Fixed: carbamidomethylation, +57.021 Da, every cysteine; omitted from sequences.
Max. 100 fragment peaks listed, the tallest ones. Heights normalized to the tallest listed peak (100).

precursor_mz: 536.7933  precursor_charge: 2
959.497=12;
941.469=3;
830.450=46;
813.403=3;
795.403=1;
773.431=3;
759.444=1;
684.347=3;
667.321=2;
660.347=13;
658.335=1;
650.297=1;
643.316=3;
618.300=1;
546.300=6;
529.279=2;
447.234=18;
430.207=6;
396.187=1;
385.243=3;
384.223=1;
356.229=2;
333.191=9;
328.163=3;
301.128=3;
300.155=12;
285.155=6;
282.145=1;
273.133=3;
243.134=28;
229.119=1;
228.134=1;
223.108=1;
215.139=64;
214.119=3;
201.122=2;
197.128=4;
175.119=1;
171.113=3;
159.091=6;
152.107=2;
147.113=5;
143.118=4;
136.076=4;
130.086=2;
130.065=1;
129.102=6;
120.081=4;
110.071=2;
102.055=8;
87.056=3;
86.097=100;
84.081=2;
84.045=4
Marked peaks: 84.05 is imm(E-H2O), 84.08 is imm(K-NH3), 86.10 is imm(L/I), 87.06 is imm(N), 102.06 is imm(E), 129.10 is y1-H2O, 130.09 is y1-NH3, 143.12 is internal-GL-CO, 147.11 is y1, 159.09 is imm(W), 171.11 is internal-GL, 214.12 is internal-NV, 215.14 is a2, 228.13 is internal-LN, 243.13 is b2, 273.13 is internal-NW-CO, 282.15 is b3-H2O, 285.16 is internal-GLN, 300.16 is b3, 301.13 is internal-NW, 328.16 is internal-NVN, 333.19 is y2, 384.22 is internal-GLNV, 430.21 is y3-NH3, 447.23 is y3, 529.28 is y4-NH3, 546.30 is y4, 643.32 is y5-NH3, 660.35 is y5, 773.43 is y6, 830.45 is y7, 959.50 is y8
ID: LEGLNVNWK
Certainty: secure, 99%
Calculated mass: 1071.5713 Da; Precursor error: +0.7 ppm; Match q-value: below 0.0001; Protein's organism: Sordaria macrospora; Measured neutral mass: 1071.572 Da; Order taken from the database: none

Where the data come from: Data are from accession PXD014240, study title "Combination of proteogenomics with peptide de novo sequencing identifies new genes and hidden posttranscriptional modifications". The sample was prepared from Sordaria macrospora. Sample details: strain: R19027 (wild type); genotype: wild type; genome: PRJNA391581; material: mycelium; time: 7 days; medium: BMM liquid medium; method: trypsin digestion, pH 8. The peptides result from digestion with trypsin.